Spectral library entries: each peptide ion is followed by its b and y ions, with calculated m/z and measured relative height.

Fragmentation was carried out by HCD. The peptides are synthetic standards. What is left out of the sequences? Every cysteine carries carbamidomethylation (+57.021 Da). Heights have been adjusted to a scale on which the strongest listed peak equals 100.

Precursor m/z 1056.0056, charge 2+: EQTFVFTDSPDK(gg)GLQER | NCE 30
175.1190	9	y1
258.1085	25	b2
304.1616	8	y2
359.1561	26	b3
432.2201	10	y3
506.2245	22	b4
528.7753	5	y8++
545.3042	4	y4
572.2913	4	y9++
602.3256	27	y5
605.2930	17	b5
680.3286	6	y11++
752.3614	5	b6
753.8628	12	y12++
803.3970	6	y13++
840.3992	2	b14++
844.4636	46	y6
853.4091	3	b7
876.9312	6	y14++
927.4550	8	y15++
959.4905	7	y7
991.4843	6	y16++
1056.5432	78	y8
1143.5753	82	y9
1258.6022	44	y10
1359.6499	64	y11
1506.7183	100	y12
1605.7867	26	y13
1752.8551	7	y14
1853.9028	3	y15

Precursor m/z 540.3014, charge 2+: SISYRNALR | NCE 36
175.1190	100	y1
201.1234	37	b2
288.1554	8	b3
288.2030	5	y2
315.1957	3	y5++
359.2401	8	y3
396.7274	8	y6++
440.2434	12	y7++
473.2831	25	y4
496.7854	3	y8++
607.3198	8	b5
721.3628	10	b6
792.3999	28	b7
879.4796	8	y7
905.4839	35	b8

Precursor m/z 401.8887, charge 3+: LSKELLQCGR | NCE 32
175.1190	17	y1
196.5892	3	y3++
201.1234	6	b2
232.1404	28	y2
329.2183	11	b3
392.1711	96	y3
458.2609	32	b4
502.2713	6	y8++
520.2296	100	y4
545.7873	11	y9++
571.3450	31	b5
633.3137	45	y5
684.4291	5	b6
746.3978	45	y6
875.4404	62	y7

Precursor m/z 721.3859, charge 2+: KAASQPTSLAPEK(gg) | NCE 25
261.1557	19	y1
271.1765	1	b3
358.2085	1	b4
390.1983	3	y2
430.2296	2	y7++
486.2671	10	b5
487.2511	100	y3
558.2882	20	y4
671.3723	2	y5
684.3675	3	b7
758.4043	2	y6
771.3995	3	b8
884.4836	17	b9
955.5208	79	b10
956.5048	35	y8
1052.5735	2	b11
1171.5953	2	y10
1181.6161	13	b12
1242.6324	1	y11
1313.6696	1	y12

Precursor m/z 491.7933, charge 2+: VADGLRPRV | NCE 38
171.1128	12	b2
286.1397	2	b3
343.1612	1	b4
349.2270	42	y6++
371.2401	12	y3
406.7405	2	y7++
433.2538	3	b8++
442.2591	100	y8++
612.3464	3	b6
812.4737	2	y7
865.5002	1	b8
883.5108	2	y8

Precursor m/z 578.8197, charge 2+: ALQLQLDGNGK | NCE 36
147.1128	8	y1
185.1284	69	b2
204.1343	32	y2
313.1870	82	b3
318.1772	19	y3
375.1987	100	y4
426.2711	11	b4
490.2256	89	y5
554.3297	2	b5
603.3097	95	y6
731.3682	47	y7
844.4523	78	y8
972.5109	16	y9

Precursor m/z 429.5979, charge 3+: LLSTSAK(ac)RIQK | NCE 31
147.1128	13	y1
227.1754	17	b2
275.1714	5	y2
357.7347	2	y5++
388.2554	2	y3
393.2532	7	y6++
436.7693	38	y7++
487.2931	29	y8++
530.8091	100	y9++
544.3566	12	y4
587.3511	27	y10++
714.4621	19	y5
785.4992	25	y6
872.5312	59	y7
899.5309	2	b8
973.5789	8	y8
1060.6110	5	y9

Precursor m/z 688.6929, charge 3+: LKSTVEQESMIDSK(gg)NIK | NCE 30
147.1128	14	y1
242.1863	13	b2
260.1969	4	y2
329.2183	3	b3
352.2085	4	y5++
374.2398	7	y3
466.2640	9	y7++
501.7588	6	b9++
616.3777	9	y4
658.3770	7	b6
703.4097	31	y5
786.4356	7	b7
818.4366	100	y6
911.9462	9	y15++
915.4782	11	b8
931.5207	60	y7
975.9937	6	y16++
1002.5102	22	b9
1062.5612	24	y8
1133.5507	22	b10
1149.5933	23	y9
1278.6359	9	y10

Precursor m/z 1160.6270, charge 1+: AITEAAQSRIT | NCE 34
185.1284	16	b2
286.1761	17	b3
389.2507	11	y3
415.2187	24	b4
476.2827	15	y4
486.2558	51	b5
557.2930	37	b6
604.3413	8	y5
675.3784	13	y6
685.3515	18	b7
746.4155	78	y7
772.3835	9	b8
875.4581	9	y8
928.4847	100	b9
1041.5687	37	b10

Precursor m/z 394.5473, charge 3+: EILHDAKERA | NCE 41
243.1339	5	b2
246.1561	41	y2
252.1505	22	y4++
287.6690	15	y5++
345.1825	9	y6++
375.1987	100	y3
413.7119	46	y7++
470.2540	8	y8++
503.2936	74	y4
574.3307	78	y5
689.3577	82	y6
826.4166	20	y7

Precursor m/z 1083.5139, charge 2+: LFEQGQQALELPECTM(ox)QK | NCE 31
147.1128	2	y1
261.1598	17	b2
275.1714	3	y2
390.2024	9	b3
422.2068	9	y3
518.2609	5	b4
523.2545	9	y4
575.2824	5	b5
683.2851	14	y5
703.3409	8	b6
812.3277	5	y6
831.3995	7	b7
902.4366	8	b8
909.3805	100	y7
1015.5208	3	b9
1022.4645	28	y8
1144.5634	4	b10
1151.5071	18	y9
1257.6473	1	b11
1264.5912	13	y10
1335.6283	12	y11
1463.6869	3	y12
1648.7670	2	y14